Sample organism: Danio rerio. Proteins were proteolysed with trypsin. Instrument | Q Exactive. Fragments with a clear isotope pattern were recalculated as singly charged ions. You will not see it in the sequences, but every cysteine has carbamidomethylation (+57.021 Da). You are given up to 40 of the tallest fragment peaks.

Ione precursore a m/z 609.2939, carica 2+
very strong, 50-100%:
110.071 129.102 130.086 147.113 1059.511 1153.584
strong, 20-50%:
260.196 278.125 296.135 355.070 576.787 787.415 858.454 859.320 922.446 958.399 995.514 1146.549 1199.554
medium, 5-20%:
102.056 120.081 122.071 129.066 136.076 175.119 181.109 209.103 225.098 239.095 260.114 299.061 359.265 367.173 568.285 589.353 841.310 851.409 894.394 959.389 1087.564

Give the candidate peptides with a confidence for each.
1) ASHAM(+15.99)DTEVIK (confidence 0.99)

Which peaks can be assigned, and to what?
y1: 147.113
y2: 260.196
y3: 359.265
y5: 589.353
y7: 851.409
y8: 922.446
y9: 1059.511
y10: 1146.549
b3: 296.135
b4: 367.173
b8: 859.320
b9: 958.399
y1-H2O: 129.102
y1-NH3: 130.086
y7-CH4SO: 787.415
y8-CH4SO: 858.454
y9-CH4SO: 995.514
b3-H2O: 278.125
b8-H2O: 841.310
b9-CH4SO: 894.394
internal HA-CO: 181.109
internal HA: 209.103
internal SH: 225.098
immonium E: 102.056
immonium H: 110.071

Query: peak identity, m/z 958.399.
m/z 958.399 is due to b9, that is, the first 9 residues (ASHAMDTEV), charge 1+.